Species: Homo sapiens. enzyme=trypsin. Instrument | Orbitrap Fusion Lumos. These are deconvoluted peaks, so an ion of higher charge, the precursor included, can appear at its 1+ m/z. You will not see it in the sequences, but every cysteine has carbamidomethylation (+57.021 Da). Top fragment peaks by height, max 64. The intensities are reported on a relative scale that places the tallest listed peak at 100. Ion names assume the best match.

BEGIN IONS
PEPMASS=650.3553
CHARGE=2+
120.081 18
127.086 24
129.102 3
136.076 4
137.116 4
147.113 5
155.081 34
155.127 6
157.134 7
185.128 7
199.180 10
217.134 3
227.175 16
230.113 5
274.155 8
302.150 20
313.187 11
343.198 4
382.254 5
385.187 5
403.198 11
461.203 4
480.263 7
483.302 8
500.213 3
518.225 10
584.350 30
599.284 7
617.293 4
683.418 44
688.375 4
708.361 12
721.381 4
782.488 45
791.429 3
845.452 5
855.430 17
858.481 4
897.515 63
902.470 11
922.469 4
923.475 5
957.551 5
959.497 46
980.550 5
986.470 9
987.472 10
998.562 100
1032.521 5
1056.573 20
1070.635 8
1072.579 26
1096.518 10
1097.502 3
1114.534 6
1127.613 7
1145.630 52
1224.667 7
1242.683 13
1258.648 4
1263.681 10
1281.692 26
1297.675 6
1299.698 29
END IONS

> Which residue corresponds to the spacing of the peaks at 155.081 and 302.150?
The interval measures 147.069 and matches phenylalanine (F), residue mass 147.068.

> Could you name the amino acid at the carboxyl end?
K, lysine.

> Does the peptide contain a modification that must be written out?
Yes, namely a heavy SILAC label on K12.

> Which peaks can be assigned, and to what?
998.562 (y9), 897.515 (y8), 1145.630 (y10), 782.488 (y7), 683.418 (y6), 155.081 (b2), 584.350 (y5), 1299.698 (parent), 127.086 (a2), 302.150 (b3), 120.081 (F immonium), 1242.683 (y11), 403.198 (b4), 518.225 (b5), 274.155 (a3), 483.302 (y4), 1224.667 (y11-H2O), 599.284 (b6-H2O), 1127.613 (y10-H2O), 155.127 (y1), 385.187 (b4-H2O), 382.254 (y3), 980.550 (y9-H2O), 137.116 (y1-H2O), 617.293 (b6), 461.203 (int PFTD), 500.213 (b5-H2O)

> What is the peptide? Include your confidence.
* GPFTDVVTTNLK(+8.01) (0.99)